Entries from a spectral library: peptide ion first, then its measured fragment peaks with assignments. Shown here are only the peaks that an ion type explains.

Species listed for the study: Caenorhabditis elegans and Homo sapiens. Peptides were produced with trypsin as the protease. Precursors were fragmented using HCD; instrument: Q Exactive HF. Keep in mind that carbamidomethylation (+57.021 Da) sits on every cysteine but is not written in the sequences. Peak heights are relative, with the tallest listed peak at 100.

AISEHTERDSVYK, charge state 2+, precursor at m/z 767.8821
BEGIN PEAKS
110.071 55% [immonium H];
129.102 79% [y1-H2O];
130.086 47% [y1-NH3];
136.075 54% [immonium Y];
147.113 100% [y1];
157.134 88% [a2];
185.129 46% [b2];
217.080 13% [int. SE];
272.160 24% [b3];
292.166 16% [y2-H2O];
310.176 80% [y2];
496.274 14% [y4];
520.246 19% [b9^2+];
538.258 13% [b5];
554.749 22% [b10-H2O^2+];
558.774 28% [y9-H2O^2+];
563.761 43% [b10^2+];
567.780 41% [y9^2+];
604.284 44% [b11-H2O^2+];
639.306 14% [b6];
675.821 60% [y11^2+];
750.349 28% [b7-H2O];
758.879 29% [precursor-H2O^2+];
759.367 17% [precursor-NH3^2+];
997.487 36% [y8];
1039.478 18% [b9];
1126.503 24% [b10];
1134.552 28% [y9];
1225.574 26% [b11];
1350.622 39% [y11];
1360.648 19% [a12];
1388.644 15% [b12]
END PEAKS
Posterior probability: 99%

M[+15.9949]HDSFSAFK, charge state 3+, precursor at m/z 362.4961
BEGIN PEAKS
84.081 9% [immonium K-NH3];
88.040 1% [immonium D];
110.072 8% [immonium H];
120.081 100% [immonium F];
129.103 14% [y1-H2O];
130.086 11% [y1-NH3];
131.081 4% [int. SA-CO];
147.113 21% [y1];
159.076 3% [int. SA];
207.113 1% [int. SF-CO];
221.104 4% [b2-CH4SO];
235.081 2% [b4-H2O^2+];
235.108 7% [int. SF];
276.171 2% [y2-H2O];
285.101 7% [b2];
294.181 14% [y2];
336.131 3% [b3-CH4SO];
365.219 6% [y3];
382.121 1% [b3-H2O];
400.128 4% [b3];
423.161 2% [b4-CH4SO];
452.251 10% [y4];
459.167 1% [a4];
469.152 4% [b4-H2O];
487.161 9% [b4]
END PEAKS
Posterior probability: 99%